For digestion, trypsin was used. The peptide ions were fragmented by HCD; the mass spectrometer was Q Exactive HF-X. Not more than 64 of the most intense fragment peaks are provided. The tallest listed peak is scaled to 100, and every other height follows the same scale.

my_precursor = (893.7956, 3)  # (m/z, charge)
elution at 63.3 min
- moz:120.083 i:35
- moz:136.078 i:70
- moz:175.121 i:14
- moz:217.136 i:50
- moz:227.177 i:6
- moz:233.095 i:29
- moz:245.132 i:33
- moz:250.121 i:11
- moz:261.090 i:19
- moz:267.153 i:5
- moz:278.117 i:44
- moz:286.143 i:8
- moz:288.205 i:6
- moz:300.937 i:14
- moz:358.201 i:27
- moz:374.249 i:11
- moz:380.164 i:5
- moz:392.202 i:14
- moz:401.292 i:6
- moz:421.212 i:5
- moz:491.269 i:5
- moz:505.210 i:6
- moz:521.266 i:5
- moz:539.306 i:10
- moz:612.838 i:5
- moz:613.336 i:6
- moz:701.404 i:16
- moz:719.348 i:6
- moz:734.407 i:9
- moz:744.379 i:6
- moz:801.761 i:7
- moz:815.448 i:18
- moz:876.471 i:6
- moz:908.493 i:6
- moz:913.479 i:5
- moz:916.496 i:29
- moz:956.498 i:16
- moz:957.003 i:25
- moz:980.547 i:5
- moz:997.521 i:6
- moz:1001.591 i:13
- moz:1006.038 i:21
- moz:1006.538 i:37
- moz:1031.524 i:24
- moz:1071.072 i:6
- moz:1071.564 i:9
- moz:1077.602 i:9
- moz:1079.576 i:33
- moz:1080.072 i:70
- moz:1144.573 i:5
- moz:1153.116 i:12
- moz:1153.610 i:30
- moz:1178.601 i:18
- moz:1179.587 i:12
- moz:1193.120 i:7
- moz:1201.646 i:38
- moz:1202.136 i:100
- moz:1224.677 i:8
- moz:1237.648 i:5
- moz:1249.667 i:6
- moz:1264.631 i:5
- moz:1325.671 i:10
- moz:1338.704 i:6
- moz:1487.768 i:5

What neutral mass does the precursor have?
2678.365 Da [(m/z − 1.00728) × 3].

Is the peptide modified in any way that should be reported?
No.

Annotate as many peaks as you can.
y1 +R = 175.12; y2 +I = 288.21; y3 +I = 401.29; y6 +GNE = 701.40; y7 +N = 815.45; y8 +T = 916.50; y9 +D = 1031.52; y10 +F = 1178.60; y11 +F = 1325.67; y16++ = 956.50; y17++ +V = 1006.04; y18++ +F = 1079.58; y19++ +F = 1153.12; y20++ +P = 1201.65; b2 +YN = 278.12; y17-NH3++ = 997.52; y20-NH3++ = 1193.12; b2-NH3 = 261.09; b4-NH3 = 505.21; a2 = 250.12; int PFF = 392.20; int PFFV = 491.27; int PFFVSR = 734.41; imm(F) = 120.08; imm(Y) = 136.08; y16++ isotope = 957.00; y17++ isotope = 1006.54; y18++ isotope = 1080.07; y19++ isotope = 1153.61

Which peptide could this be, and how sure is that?
- YNPFFVSRPFVFFDTNGNEIIR | 0.99

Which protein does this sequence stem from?
Acyl-ACP thioesterase (C122C_1508, A0A9Q3XSI2, Leuconostoc gasicomitatum), residues 83 to 104.

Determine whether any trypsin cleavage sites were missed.
It has none.

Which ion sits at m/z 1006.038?
The ion y17++ gives the peak at m/z 1006.038; it corresponds to the last 17 residues (VSRPFVFFDTNGNEIIR), charge 2+.

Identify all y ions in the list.
y1, y2, y3, y6, y7, y8, y9, y10, y11, y16, y17, y18, y19 and y20.